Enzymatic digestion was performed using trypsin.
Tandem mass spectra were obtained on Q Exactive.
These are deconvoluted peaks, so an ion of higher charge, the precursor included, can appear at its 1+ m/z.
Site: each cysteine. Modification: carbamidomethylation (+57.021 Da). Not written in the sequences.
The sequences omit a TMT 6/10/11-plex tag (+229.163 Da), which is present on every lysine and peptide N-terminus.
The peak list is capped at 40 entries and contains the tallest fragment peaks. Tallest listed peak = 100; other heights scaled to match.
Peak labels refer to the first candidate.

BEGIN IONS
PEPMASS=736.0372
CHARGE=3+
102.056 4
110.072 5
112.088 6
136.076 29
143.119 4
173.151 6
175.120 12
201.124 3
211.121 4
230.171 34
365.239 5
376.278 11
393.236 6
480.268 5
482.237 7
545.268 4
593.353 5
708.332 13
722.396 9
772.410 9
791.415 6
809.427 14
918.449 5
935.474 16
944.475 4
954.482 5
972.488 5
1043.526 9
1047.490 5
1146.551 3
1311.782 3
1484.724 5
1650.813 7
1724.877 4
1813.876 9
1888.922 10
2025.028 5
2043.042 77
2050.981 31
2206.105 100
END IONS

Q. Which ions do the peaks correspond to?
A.
102.056 Imm-E
112.088 Imm-R-17
136.076 Imm-Y
230.171 tag ion
365.239 a1
393.236 b1
480.268 b2
482.237 y4
593.353 b3
708.332 y6
722.396 b4
791.415 b5-18
809.427 b5
918.449 y8-17
935.474 y8
954.482 b6-18
972.488 b6
1043.526 b7
1047.490 y9-17
1146.551 y10-17
1484.724 y13
1724.877 b13
1813.876 y16
2025.028 b16
2206.105 precursor

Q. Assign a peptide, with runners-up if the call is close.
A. YSIESYAVQ[Deamidated]ARPEGSRY (confidence 99%)

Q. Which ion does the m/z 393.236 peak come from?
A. The identity of the m/z 393.236 peak is b1: the first residue (Y), charge 1+.

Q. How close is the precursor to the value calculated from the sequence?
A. -0.3 ppm, based on a calculated m/z of 736.0374.

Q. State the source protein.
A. Ribulose bisphosphate carboxylase small subunit, plasmid (cbbS, Q59102), residues 123 to 139; number of other genes with the same peptide: 1.

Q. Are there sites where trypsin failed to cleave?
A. The peptide has 1, after R16.